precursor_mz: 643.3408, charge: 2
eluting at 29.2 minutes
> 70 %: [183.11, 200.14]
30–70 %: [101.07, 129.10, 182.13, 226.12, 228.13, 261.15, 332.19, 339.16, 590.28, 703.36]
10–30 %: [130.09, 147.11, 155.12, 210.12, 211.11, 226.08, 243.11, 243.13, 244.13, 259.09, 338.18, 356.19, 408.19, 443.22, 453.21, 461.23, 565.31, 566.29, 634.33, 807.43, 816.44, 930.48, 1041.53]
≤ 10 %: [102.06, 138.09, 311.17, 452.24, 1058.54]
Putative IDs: {"QVQNLLEEANK": "high"}
Modified residues: none
Molecular formula: C54H92N16O20
Precursor error: -0.3 ppm
Share of listed intensity explained: 77%
Backbone bonds with an ion: 9 of 10
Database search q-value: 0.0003
Protein match: Histone-lysine N-methyltransferase, H3 lysine-79 specific (DOT1, Q04089)
Organism: Saccharomyces cerevisiae
Precursor neutral mass: 1284.667 Da
Fragment annotation:
y1: 147.11
y2: 261.15
y3: 332.19
y4: 461.23
y5: 590.28
y6: 703.36
y7: 816.44
y8: 930.48
y9: 1058.54
b2: 228.13
b3: 356.19
y1-H2O: 129.10
y1-NH3: 130.09
y2-NH3: 244.13
y4-H2O: 443.22
y9-NH3: 1041.53
b2-H2O: 210.12
b2-NH3: 211.11
b3-H2O: 338.18
b3-NH3: 339.16
b4-NH3: 453.21
b5-H2O: 565.31
b5-NH3: 566.29
b7-H2O: 807.43
a1: 101.07
a2: 200.14
p-H2O++: 634.33
internal QN: 243.11
internal LE: 243.13
internal EE: 259.09
immonium E: 102.06

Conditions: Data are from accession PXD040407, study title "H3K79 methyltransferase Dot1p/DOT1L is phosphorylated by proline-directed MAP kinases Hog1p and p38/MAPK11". Material from Saccharomyces cerevisiae was analysed. Sample details: material: purified Dot1p protein (gel band). Proteolysis was carried out with trypsin. The instrument used was Q Exactive HF.